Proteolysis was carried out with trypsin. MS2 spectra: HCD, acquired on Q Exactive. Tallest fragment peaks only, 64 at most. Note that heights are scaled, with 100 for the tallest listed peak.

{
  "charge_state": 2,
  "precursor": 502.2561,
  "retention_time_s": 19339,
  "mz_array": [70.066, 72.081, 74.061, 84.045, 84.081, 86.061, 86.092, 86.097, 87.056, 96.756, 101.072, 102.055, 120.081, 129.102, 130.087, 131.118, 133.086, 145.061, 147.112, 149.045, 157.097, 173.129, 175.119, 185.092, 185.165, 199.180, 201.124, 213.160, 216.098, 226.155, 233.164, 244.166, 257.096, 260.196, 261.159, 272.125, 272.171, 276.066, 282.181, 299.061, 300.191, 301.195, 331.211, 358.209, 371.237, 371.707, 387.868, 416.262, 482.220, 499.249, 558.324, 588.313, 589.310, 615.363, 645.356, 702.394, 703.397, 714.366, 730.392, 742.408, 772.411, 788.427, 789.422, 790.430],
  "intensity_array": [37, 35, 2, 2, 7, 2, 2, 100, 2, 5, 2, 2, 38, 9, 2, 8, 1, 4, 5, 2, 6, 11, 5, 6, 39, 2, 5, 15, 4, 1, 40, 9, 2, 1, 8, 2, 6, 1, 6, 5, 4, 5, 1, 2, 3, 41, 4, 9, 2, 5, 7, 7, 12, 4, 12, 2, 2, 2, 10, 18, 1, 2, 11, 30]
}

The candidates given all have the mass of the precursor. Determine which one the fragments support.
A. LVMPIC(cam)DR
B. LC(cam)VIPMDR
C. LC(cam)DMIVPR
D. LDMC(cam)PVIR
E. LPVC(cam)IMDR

The answer is C. Matching the b and y ions to the spectrum gives 3 for A, 3 for B, 5 for C, 1 for D and 2 for E.

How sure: 0.99
Ion assignments:
70.066: immonium P
72.081: immonium V
86.097: immonium L/I
175.119: y1
272.171: y2
371.237: y3
615.363: y5
730.392: y6